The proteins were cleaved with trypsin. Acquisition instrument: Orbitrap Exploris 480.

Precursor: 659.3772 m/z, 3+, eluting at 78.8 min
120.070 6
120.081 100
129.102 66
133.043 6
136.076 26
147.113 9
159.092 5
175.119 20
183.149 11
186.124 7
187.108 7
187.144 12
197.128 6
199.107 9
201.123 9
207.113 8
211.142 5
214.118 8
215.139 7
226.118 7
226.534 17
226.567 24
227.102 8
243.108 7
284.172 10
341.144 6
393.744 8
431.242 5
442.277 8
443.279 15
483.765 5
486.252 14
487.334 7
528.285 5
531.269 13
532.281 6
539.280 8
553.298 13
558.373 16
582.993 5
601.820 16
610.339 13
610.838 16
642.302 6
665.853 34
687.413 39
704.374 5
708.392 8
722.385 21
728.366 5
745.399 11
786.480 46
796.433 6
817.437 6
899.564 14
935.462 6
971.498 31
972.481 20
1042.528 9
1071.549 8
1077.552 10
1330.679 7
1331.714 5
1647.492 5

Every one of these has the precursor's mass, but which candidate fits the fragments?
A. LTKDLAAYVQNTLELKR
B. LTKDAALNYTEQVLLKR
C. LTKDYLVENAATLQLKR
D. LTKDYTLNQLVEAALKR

The answer is D. Tally of matched b and y ions: 3 for A, 4 for B, 3 for C and 12 for D.

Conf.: firm
Ion assignments: 136.076 imm Y | 175.119 y1 | 187.144 a2 | 197.128 b2-H2O | 215.139 b2 | 393.744 y7++ | 487.334 y4 | 539.280 b9++ | 558.373 y5 | 687.413 y6 | 745.399 b13++ | 786.480 y7 | 817.437 y14++ | 899.564 y8 | 1077.552 b9